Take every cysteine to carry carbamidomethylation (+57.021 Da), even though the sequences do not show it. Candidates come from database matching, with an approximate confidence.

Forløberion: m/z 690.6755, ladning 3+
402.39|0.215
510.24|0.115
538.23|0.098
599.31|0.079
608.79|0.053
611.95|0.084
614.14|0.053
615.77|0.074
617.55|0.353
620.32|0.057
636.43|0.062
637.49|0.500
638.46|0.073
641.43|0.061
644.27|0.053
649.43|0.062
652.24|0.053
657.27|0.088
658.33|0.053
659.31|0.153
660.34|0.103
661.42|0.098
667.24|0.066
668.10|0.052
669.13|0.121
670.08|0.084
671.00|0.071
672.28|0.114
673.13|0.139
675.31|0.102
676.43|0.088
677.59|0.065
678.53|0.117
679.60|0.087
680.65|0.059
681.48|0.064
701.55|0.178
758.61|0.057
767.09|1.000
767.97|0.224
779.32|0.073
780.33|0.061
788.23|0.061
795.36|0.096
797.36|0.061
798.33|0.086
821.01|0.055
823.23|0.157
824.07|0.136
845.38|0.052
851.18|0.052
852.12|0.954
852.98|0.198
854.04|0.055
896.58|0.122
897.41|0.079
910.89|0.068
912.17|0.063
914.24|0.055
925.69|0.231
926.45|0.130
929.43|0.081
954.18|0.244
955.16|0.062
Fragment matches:
767.09 y12²⁺
852.12 y14²⁺
637.49 y10²⁺
617.55 y15³⁺
954.18 y16²⁺
925.69 y15²⁺
402.39 y6²⁺
701.55 y11²⁺
669.13 b6
538.23 b5
779.32 b7-H2O
797.36 b7
Call: YGFGLMQPEEDVPIRYR (confidence 99%)
Mods: none; Chemical formula: C94H140N24O27S; Mass error: +0.3 ppm; Intensity explained: 48%; Backbone bonds with an ion: 7 of 16; Protein: Prostacyclin synthase (Ptgis, O35074); Taxon: Mus musculus; Measured neutral mass: 2069.005 Da; Order not fixed by the main ion series: G4-L5, P8-D11, V12-R17

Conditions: The sample originates from Mus musculus. Conditions of this sample: material: pulmonary artery smooth muscle cells; treatment: hypoxia. The proteins underwent trypsin digestion. Source instrument: Orbitrap Fusion ETD. Low-resolution MS/MS; allow 0.5 m/z on fragment masses.